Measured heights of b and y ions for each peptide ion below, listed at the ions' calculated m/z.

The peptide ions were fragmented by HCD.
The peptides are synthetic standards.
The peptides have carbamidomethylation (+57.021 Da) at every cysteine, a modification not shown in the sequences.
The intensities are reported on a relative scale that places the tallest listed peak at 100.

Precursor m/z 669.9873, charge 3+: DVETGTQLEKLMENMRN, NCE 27
m/z:133.061; intensity:7; id:y1
m/z:215.103; intensity:42; id:b2
m/z:344.145; intensity:13; id:b3
m/z:397.668; intensity:2; id:y6^2
m/z:420.202; intensity:2; id:y3
m/z:445.193; intensity:4; id:b4
m/z:518.257; intensity:3; id:y8^2
m/z:534.245; intensity:7; id:y4
m/z:582.779; intensity:5; id:y9^2
m/z:639.321; intensity:8; id:y10^2
m/z:663.288; intensity:11; id:y5
m/z:703.350; intensity:7; id:y11^2
m/z:782.385; intensity:31; id:y13^2
m/z:794.328; intensity:9; id:y6
m/z:832.908; intensity:58; id:y14^2
m/z:897.430; intensity:100; id:y15^2
m/z:907.412; intensity:5; id:y7
m/z:1035.507; intensity:3; id:y8
m/z:1164.550; intensity:2; id:y9

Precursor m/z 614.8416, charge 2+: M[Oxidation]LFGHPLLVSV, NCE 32
m/z:118.086; intensity:27; id:y1
m/z:205.118; intensity:100; id:y2
m/z:261.127; intensity:9; id:b2
m/z:406.710; intensity:25; id:b7^2
m/z:408.195; intensity:8; id:b3
m/z:463.252; intensity:22; id:b8^2
m/z:602.276; intensity:41; id:b5
m/z:627.408; intensity:6; id:y6
m/z:812.412; intensity:36; id:b7
m/z:925.496; intensity:72; id:b8
m/z:968.556; intensity:6; id:y9
m/z:1024.565; intensity:33; id:b9
m/z:1111.597; intensity:5; id:b10

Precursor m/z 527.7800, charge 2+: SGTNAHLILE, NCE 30
m/z:145.061; intensity:8; id:b2
m/z:148.060; intensity:86; id:y1
m/z:246.108; intensity:5; id:b3
m/z:261.145; intensity:85; id:y2
m/z:341.169; intensity:7; id:b7^2
m/z:568.247; intensity:16; id:b6
m/z:681.331; intensity:67; id:b7
m/z:794.416; intensity:100; id:b8
m/z:809.452; intensity:8; id:y7
m/z:907.500; intensity:29; id:b9
m/z:910.499; intensity:3; id:y8

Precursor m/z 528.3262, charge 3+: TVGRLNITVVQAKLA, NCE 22
m/z:201.123; intensity:38; id:b2
m/z:203.139; intensity:43; id:y2
m/z:265.668; intensity:10; id:y5^2
m/z:315.203; intensity:33; id:y6^2
m/z:331.234; intensity:10; id:y3
m/z:364.737; intensity:5; id:y7^2
m/z:377.732; intensity:19; id:b7^2
m/z:402.271; intensity:33; id:y4
m/z:415.261; intensity:24; id:y8^2
m/z:428.256; intensity:52; id:b8^2
m/z:477.790; intensity:33; id:b9^2
m/z:527.330; intensity:19; id:b5
m/z:530.330; intensity:62; id:y5
m/z:591.354; intensity:10; id:b11^2
m/z:626.872; intensity:5; id:b12^2
m/z:629.398; intensity:95; id:y6
m/z:641.373; intensity:14; id:b6
m/z:690.920; intensity:24; id:b13^2
m/z:691.928; intensity:100; id:y13^2
m/z:728.466; intensity:43; id:y7
m/z:741.462; intensity:5; id:y14^2
m/z:747.462; intensity:33; id:b14^2
m/z:754.457; intensity:19; id:b7
m/z:829.514; intensity:90; id:y8
m/z:855.505; intensity:19; id:b8
m/z:954.573; intensity:24; id:b9
m/z:1053.641; intensity:5; id:b10

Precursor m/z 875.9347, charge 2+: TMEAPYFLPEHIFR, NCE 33
m/z:175.119; intensity:7; id:y1
m/z:233.095; intensity:45; id:b2
m/z:322.187; intensity:7; id:y2
m/z:362.138; intensity:45; id:b3
m/z:433.175; intensity:10; id:b4
m/z:435.271; intensity:4; id:y3
m/z:529.793; intensity:1; id:y8^2
m/z:530.228; intensity:1; id:b5
m/z:572.330; intensity:16; id:y4
m/z:611.324; intensity:3; id:y9^2
m/z:659.851; intensity:18; id:y10^2
m/z:695.369; intensity:4; id:y11^2
m/z:701.373; intensity:3; id:y5
m/z:798.426; intensity:100; id:y6
m/z:840.360; intensity:1; id:b7
m/z:911.510; intensity:31; id:y7
m/z:1058.578; intensity:31; id:y8
m/z:1221.641; intensity:14; id:y9
m/z:1318.694; intensity:88; id:y10
m/z:1389.731; intensity:10; id:y11
m/z:1518.774; intensity:6; id:y12

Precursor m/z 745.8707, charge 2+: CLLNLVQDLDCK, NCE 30
m/z:147.113; intensity:6; id:y1
m/z:274.122; intensity:100; id:b2
m/z:307.143; intensity:43; id:y2
m/z:387.206; intensity:45; id:b3
m/z:422.170; intensity:21; id:y3
m/z:501.249; intensity:22; id:b4
m/z:535.254; intensity:18; id:y4
m/z:614.333; intensity:25; id:b5
m/z:650.281; intensity:31; id:y5
m/z:713.401; intensity:5; id:b6
m/z:778.340; intensity:46; id:y6
m/z:877.408; intensity:76; id:y7
m/z:956.487; intensity:2; id:b8
m/z:990.492; intensity:35; id:y8
m/z:1104.535; intensity:70; id:y9
m/z:1217.620; intensity:62; id:y10